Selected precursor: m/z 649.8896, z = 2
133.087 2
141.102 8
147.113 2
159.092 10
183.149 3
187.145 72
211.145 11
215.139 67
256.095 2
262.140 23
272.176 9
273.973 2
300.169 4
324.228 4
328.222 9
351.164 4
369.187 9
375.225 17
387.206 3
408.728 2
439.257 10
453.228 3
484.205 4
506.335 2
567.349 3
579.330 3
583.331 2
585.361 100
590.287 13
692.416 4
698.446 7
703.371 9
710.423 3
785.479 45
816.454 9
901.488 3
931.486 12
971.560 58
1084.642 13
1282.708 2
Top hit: TLIWSIPIIN[Deamidated]K
Estimated confidence: almost certain, 99%
Alternatives: none found
Theoretical neutral mass: 1297.7646 Da
Precursor mass error: +0.1 ppm
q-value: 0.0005
Protein: Coatomer subunit delta (LOC113505136, A0A7E5WRU4)
Organism: Trichoplusia ni
Measured neutral mass: 1297.765 Da
Marked peaks:
147.11,y1
159.09,imm(W)
183.15,internal IP-CO
187.15,a2
211.15,internal IP
215.14,b2
262.14,y2
272.18,internal IW-CO
300.17,internal IW
324.23,internal IPI
328.22,b3
375.23,y3
387.21,internal IWS
439.26,internal PIIN[Deamidated]
585.36,y5
698.45,y6
785.48,y7
971.56,y8
1084.64,y9

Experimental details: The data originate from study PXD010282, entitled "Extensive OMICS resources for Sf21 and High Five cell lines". Species in the dataset: Spodoptera frugiperda and Trichoplusia ni. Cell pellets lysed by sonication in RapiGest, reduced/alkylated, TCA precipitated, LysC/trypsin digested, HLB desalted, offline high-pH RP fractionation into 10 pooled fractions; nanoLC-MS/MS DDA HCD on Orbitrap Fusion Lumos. Recorded for this sample: strain: High Five; material: cells; extract: tryptic peptides, high pH reversed-phase prefractionated; method: MaxQuant Andromeda peak list, HCD FTMS. Protein digestion was performed with trypsin. Charge deconvolution was applied to those fragments whose charge was readable.